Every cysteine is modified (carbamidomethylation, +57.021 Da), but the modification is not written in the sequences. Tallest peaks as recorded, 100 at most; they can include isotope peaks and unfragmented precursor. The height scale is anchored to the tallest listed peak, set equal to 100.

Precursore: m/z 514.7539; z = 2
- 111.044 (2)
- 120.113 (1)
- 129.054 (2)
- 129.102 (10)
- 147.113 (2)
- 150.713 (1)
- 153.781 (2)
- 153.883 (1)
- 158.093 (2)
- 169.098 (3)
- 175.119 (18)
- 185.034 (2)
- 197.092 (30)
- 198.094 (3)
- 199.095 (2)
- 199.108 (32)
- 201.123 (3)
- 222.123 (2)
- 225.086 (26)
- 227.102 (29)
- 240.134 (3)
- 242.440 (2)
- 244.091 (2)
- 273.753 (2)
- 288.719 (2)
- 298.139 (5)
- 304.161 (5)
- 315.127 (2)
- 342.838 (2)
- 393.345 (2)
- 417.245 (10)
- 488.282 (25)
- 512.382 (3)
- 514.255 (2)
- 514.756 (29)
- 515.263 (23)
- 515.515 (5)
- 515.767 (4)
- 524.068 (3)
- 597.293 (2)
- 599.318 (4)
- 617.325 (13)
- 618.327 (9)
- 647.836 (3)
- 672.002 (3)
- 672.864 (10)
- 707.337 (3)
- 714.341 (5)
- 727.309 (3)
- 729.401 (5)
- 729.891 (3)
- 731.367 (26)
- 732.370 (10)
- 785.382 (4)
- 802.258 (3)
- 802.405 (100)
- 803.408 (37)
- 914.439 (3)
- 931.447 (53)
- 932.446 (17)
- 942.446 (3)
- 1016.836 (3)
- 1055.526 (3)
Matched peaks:
ion	m/z
y1	175.119
y2	304.161
y3	417.245
y4	488.282
y5	617.325
y6	731.367
y7	802.405
y8	931.447
b2	227.102
b3	298.139
y1-NH3	158.093
y5-H2O	599.318
y6-NH3	714.341
y7-NH3	785.382
b7-H2O	707.337
a2	199.108
precursor++	514.756
int NE	244.091
int EAN	315.127
y5 iso1	618.327
y6 iso1	732.370
y7 iso1	803.408
y8 iso1	932.446
Top candidate: PEANEALER
Reliability: high, 99%
Molecular formula: C42H69N13O17
Monoisotopic mass: 1027.4934 Da
Precursor mass error: -0.2 ppm
Cleavages seen: 8 of 8
Protein: Chloride intracellular channel protein 4 (CLIC4, Q9Y696)
Position in protein: 134-142
Measured neutral mass: 1027.493 Da

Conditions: This sample is of Homo sapiens origin. Enzyme: trypsin. Fragmentation = HCD.